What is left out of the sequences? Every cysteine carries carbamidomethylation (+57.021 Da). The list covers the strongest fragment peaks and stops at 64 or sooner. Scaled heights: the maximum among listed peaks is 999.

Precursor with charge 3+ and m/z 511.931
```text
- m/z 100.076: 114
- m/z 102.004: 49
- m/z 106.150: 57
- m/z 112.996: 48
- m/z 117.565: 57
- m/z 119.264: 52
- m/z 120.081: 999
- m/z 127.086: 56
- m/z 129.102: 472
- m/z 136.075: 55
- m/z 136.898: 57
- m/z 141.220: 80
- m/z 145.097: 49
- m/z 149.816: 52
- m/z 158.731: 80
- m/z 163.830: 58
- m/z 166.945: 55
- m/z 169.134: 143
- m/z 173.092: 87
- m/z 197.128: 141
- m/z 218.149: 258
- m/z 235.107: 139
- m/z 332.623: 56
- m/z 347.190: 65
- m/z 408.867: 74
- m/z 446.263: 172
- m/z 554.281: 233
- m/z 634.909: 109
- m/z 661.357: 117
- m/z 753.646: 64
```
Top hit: ATPVELDFSQVEKA, probability 90%
Explained intensity: 59% | Protein: Transcription termination/antitermination protein NusG (nusG, P0AFG1) | Protein's organism: Escherichia coli | Measured neutral mass: 1532.771 Da | Residues whose order the peaks leave open: A1-T2, P3-F8, S9-Q10, K13-A14
Assigned peaks:
```text
- m/z 100.076: 114 n/a
- m/z 102.004: 49 n/a
- m/z 106.150: 57 n/a
- m/z 112.996: 48 n/a
- m/z 117.565: 57 n/a
- m/z 119.264: 52 n/a
- m/z 120.081: 999 imm. F
- m/z 127.086: 56 n/a
- m/z 129.102: 472 n/a
- m/z 136.075: 55 n/a
- m/z 136.898: 57 n/a
- m/z 141.220: 80 n/a
- m/z 145.097: 49 a2
- m/z 149.816: 52 n/a
- m/z 158.731: 80 n/a
- m/z 163.830: 58 n/a
- m/z 166.945: 55 n/a
- m/z 169.134: 143 int(PV-CO)
- m/z 173.092: 87 b2
- m/z 197.128: 141 int(PV)
- m/z 218.149: 258 y2
- m/z 235.107: 139 int(FS)
- m/z 332.623: 56 n/a
- m/z 347.190: 65 y3
- m/z 408.867: 74 n/a
- m/z 446.263: 172 y4
- m/z 554.281: 233 int(PVELD)
- m/z 634.909: 109 n/a
- m/z 661.357: 117 y6
- m/z 753.646: 64 n/a
```

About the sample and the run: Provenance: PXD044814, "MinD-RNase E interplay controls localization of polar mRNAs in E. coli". Taxon: Escherichia coli. Recorded for this sample: strain: chi1488 (minicell-producing); material: minicells (cell poles); extract: anti-GFP pull-down of MS2-GFP-bound RNA, on-bead tryptic digest. Peptides were produced with trypsin as the protease. Recorded on Q Exactive Plus. Fragment m/z values are singly charged equivalents where a charge could be assigned, and as recorded otherwise.